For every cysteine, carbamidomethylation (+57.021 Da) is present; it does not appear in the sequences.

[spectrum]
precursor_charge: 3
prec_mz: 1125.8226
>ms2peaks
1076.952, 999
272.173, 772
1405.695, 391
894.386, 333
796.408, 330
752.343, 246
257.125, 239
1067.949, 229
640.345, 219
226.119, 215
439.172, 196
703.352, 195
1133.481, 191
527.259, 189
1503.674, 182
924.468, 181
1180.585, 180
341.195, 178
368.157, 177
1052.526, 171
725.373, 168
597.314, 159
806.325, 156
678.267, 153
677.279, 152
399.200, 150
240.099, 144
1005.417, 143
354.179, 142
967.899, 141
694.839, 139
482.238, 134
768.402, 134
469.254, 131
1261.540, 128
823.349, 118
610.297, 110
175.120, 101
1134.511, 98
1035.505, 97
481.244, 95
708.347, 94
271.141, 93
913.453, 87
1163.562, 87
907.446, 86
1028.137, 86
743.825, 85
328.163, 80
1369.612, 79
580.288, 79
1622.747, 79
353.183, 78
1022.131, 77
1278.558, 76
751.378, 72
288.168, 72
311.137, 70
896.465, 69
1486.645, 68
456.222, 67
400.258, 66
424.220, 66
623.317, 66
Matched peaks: y(1) +R at 175.120, y(2) +P at 272.173, y(3) +S[+79.9663] at 439.172, y(6) +QQQ at 823.349, y(7) +A at 894.386, y(10) +QQQ at 1278.558, y(12) +PQ at 1503.674, y(12)²⁺ at 752.343, b(3) +AAQ at 271.141, b(4) +Q at 399.200, b(5) +Q at 527.259, b(6) +L at 640.345, b(7) +Q at 768.402, b(8) +Q at 896.465, y(3)-H3PO4 at 341.195, y(4)-H3PO4 at 469.254, y(5)-H3PO4 at 597.314, y(5)-H2O at 677.279, y(5)-NH3 at 678.267, y(6)-H3PO4 at 725.373, y(6)-NH3 at 806.325, y(7)-H3PO4 at 796.408, y(8)-H3PO4 at 924.468, y(8)-NH3 at 1005.417, y(9)-H3PO4 at 1052.526, y(9)-NH3 at 1133.481, y(10)-H3PO4 at 1180.585, y(10)-NH3 at 1261.540, y(12)-H3PO4 at 1405.695, y(12)-NH3 at 1486.645, y(12)-H3PO4²⁺ at 703.352, y(12)-NH3²⁺ at 743.825, y(14)-H3PO4 at 1622.747, b(6)-NH3 at 623.317, b(7)-NH3 at 751.378, internal PQ at 226.119, internal QQ at 257.125, internal AQQ at 328.163, internal PQQ at 354.179, internal AQQQ at 456.222, internal PQQQ at 482.238, internal PQQQQ at 610.297
Top hit: AAQQQLQQDSGGGGGGGGTGCPQQQQAQQQS[+79.9663]PR (firm)
PTMs: phosphorylation on S31
Formula: C128H208N49O55PS
Theoretical neutral mass: 3374.4444 Da
Intensity explained: 70%
Backbone bonds with an ion: 13 of 32

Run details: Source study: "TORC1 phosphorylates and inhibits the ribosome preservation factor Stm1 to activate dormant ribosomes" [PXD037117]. The study covers Saccharomyces cerevisiae and Homo sapiens. Recorded for this sample: extract: phosphopeptides (Fe(III)-IMAC enrichment). The spectra were recorded on Orbitrap Fusion Lumos.